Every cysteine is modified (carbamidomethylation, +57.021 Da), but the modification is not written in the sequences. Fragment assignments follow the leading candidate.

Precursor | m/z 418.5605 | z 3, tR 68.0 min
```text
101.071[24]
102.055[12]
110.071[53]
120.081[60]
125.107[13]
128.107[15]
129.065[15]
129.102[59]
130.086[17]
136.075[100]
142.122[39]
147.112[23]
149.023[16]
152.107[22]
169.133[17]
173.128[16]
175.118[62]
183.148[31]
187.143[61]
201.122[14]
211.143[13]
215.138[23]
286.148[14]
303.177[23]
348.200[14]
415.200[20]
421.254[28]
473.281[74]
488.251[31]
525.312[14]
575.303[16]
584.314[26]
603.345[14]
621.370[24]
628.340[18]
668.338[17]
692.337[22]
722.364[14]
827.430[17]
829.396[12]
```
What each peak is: 101.071 -> imm. Q, 102.055 -> imm. E, 110.071 -> imm. H, 175.118 -> y1, 187.143 -> a2, 215.138 -> b2, 286.148 -> y2-NH3, 303.177 -> y2, 348.200 -> int(PLH), 415.200 -> y6++, 628.340 -> y5-CH4SO, 692.337 -> y5, 829.396 -> y6
Suggested sequence: LTPLHLEM[+15.9949]QR (prob. 99%)
Share of listed intensity explained: 33%
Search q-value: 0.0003
Source protein: Cell cycle and apoptosis regulator protein 2 (Ccar2, Q8VDP4)
Location: 895-904
Species: Mus musculus
Stretches of unproven order: L1-T2, P3-L4, L6-M8

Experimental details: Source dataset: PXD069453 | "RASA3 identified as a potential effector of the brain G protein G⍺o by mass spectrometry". Organism(s): Mus musculus. Experimental condition: material: whole brain lysate immunoprecipitate; treatment: control IgG IP; extract: gel plug in-gel tryptic digest. The sample was digested using trypsin. Spectra from Q Exactive Plus, fragmentation method HCD.